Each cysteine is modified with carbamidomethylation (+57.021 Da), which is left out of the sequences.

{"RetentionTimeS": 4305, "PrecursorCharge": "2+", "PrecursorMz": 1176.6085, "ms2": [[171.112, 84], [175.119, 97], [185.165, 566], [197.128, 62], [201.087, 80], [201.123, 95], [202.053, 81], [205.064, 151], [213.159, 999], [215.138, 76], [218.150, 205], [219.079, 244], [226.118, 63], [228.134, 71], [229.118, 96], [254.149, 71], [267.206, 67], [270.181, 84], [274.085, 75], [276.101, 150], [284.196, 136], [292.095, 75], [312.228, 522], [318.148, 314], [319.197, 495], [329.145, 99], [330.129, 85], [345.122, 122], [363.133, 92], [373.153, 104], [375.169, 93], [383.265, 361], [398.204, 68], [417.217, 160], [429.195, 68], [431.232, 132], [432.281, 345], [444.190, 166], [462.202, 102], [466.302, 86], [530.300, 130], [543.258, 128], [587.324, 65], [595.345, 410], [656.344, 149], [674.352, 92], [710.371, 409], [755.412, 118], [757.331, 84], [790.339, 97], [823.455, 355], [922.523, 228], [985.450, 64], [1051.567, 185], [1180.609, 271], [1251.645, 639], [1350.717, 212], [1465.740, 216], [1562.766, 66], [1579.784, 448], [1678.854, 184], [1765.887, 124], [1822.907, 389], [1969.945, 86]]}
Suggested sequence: VIVAM[Oxidation]GSVNDVAEEVIDYLTAK 99%
PTMs: oxidation on M5
Elemental formula: C103H170N24O36S
Theoretical neutral mass: 2351.1930 Da
Precursor mass error: +4.0 ppm
Explained intensity: 87%
Bonds covered: 19 of 21
Species: Roseburia intestinalis
Observed mass: 2351.202 Da
Stretches of unproven order: V1-I2, A21-K22
Peaks accounted for: 171.112 = int VA, 185.165 = a2, 197.128 = int LT-H2O, 201.087 = int AE, 201.123 = y2-NH3, 205.064 = int M[Oxidation]G, 213.159 = b2, 215.138 = int LT, 218.150 = y2, 219.079 = int AM[Oxidation], 229.118 = int EV, 274.085 = int M[Oxidation]GS-H2O, 276.101 = int AM[Oxidation]G, 284.196 = int IVA, 292.095 = int M[Oxidation]GS, 312.228 = b3, 318.148 = int VAM[Oxidation], 319.197 = y3, 329.145 = int VND, 330.129 = int AEE, 363.133 = int AM[Oxidation]GS, 375.169 = int VAM[Oxidation]G, 383.265 = b4, 429.195 = int VAEE, 431.232 = int IVAM[Oxidation], 432.281 = y4, 466.302 = b5-CH4SO, 530.300 = b5, 587.324 = b6, 595.345 = y5, 656.344 = b7-H2O, 674.352 = b7, 710.371 = y6, 755.412 = b8-H2O, 823.455 = y7, 922.523 = y8, 1051.567 = y9, 1180.609 = y10, 1251.645 = y11, 1350.717 = y12, 1465.740 = y13, 1562.766 = y14-NH3, 1579.784 = y14, 1678.854 = y15, 1765.887 = y16, 1822.907 = y17, 1969.945 = y18

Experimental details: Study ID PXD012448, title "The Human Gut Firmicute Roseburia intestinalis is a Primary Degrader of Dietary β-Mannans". Sample source (organism): Roseburia intestinalis L1-82. Sample details: strain: L1-82; genome: PRJNA30005; medium: YCFA with 0.5% glucose; time: mid-exponential phase. The digestion used trypsin. Which instrument and fragmentation? Q Exactive and HCD.